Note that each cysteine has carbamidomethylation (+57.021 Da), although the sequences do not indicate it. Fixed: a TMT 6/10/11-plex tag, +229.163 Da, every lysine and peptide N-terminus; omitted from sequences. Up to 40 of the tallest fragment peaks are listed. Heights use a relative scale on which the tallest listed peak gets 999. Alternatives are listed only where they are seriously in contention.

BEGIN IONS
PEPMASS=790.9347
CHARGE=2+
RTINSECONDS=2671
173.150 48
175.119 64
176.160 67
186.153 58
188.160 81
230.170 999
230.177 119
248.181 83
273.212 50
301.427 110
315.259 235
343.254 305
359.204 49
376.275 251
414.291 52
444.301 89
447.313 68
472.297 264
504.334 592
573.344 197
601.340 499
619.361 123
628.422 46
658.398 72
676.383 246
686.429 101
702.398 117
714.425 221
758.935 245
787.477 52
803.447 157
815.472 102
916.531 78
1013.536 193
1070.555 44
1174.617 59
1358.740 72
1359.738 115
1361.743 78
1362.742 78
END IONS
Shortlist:
1) LEEITM(+15.99)DGAK | 0.99
PTMs: oxidation on M6
Elemental formula: C62[13C]8H119N13[15N]2O23S
Error: +1.0 ppm
Intensity explained: 77%
Bond coverage: 9 of 9
Source protein: Nucleolar protein 56 (Nop56, Q9D6Z1)
Fragment ions:
m/z 230.170: intact tag
m/z 504.334: y3
m/z 601.340: b3
m/z 343.254: b1
m/z 472.297: b2
m/z 376.275: y1
m/z 758.935: precursor-CH4SO^2
m/z 315.259: a1
m/z 714.425: b4
m/z 573.344: a3
m/z 1013.536: b7-CH4SO
m/z 803.447: y6-CH4SO
m/z 619.361: y4
m/z 702.398: y5-CH4SO
m/z 815.472: b5
m/z 686.429: a4
m/z 444.301: a2
m/z 916.531: y7-CH4SO
m/z 447.313: y2
m/z 1174.617: y9-CH4SO
m/z 787.477: a5
m/z 1070.555: b8-CH4SO

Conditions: The origin of the sample is Mus musculus. Sample details: run type: fraction series; material: hippocampus; time: 12 months of age; extract: RIPA-insoluble fraction (8 M urea, 2% SDS); tmt mix: wild type and N40K transgenic; fraction: 36. The peptides result from digestion with trypsin. Recorded with HCD fragmentation (instrument: Q Exactive HF).